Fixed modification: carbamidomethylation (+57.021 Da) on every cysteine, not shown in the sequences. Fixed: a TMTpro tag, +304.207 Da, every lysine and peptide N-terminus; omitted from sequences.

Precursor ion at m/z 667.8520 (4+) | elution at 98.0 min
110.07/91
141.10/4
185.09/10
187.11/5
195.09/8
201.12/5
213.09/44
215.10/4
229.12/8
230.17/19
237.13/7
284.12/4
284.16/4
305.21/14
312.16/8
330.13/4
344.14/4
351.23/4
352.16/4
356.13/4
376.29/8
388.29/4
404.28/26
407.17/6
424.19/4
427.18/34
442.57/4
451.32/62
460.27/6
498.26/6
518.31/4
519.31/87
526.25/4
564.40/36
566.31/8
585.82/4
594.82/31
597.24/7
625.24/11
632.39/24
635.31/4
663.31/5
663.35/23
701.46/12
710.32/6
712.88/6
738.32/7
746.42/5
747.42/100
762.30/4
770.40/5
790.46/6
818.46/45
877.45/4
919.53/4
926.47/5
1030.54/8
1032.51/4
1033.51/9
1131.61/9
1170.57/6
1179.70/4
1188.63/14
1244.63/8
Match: VDIDAPDVDVHGPDW[+31.9898]HLK, very likely, 90%
Chemical formula: C107[13C]14H184N26[15N]4O37; Calculated monoisotopic mass: 2667.3790 Da; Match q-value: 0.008; Observed mass: 2667.379 Da
Annotated peaks: 451.32 y(1) | 564.40 y(2) | 701.46 y(3) | 351.23 y(3)++ | 919.53 y(4) | 460.27 y(4)++ | 1131.61 y(6) | 566.31 y(6)++ | 1188.63 y(7) | 594.82 y(7)++ | 663.35 y(8)++ | 442.57 y(8)+++ | 712.88 y(9)++ | 770.40 y(10)++ | 877.45 y(12)++ | 404.28 b(1) | 519.31 b(2) | 632.39 b(3) | 747.42 b(4) | 818.46 b(5) | 1030.54 b(7) | 1244.63 b(9) | 585.82 y(7)-H2O++ | 376.29 a(1) | 790.46 a(5) | 185.09 int. PD-CO | 187.11 int. DV-CO | 195.09 int. HG | 201.12 int. DI-CO | 213.09 int. PD | 215.10 int. DV | 229.12 int. DI | 237.13 int. VH | 284.12 int. DAP | 312.16 int. PDV | 330.13 int. DVD | 344.14 int. DID | 352.16 int. DVH | 356.13 int. W[+31.9898]H | 407.17 int. HGPD | 427.18 int. PDVD | 526.25 int. PDVDV | 663.31 int. PDVDVH | 110.07 imm. H | 305.21 tag ion

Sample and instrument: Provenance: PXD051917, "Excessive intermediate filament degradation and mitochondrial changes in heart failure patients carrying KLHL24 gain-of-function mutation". The material is from Homo sapiens. Proteins were digested with trypsin. Fragmentation: HCD; instrument: Orbitrap Exploris 480.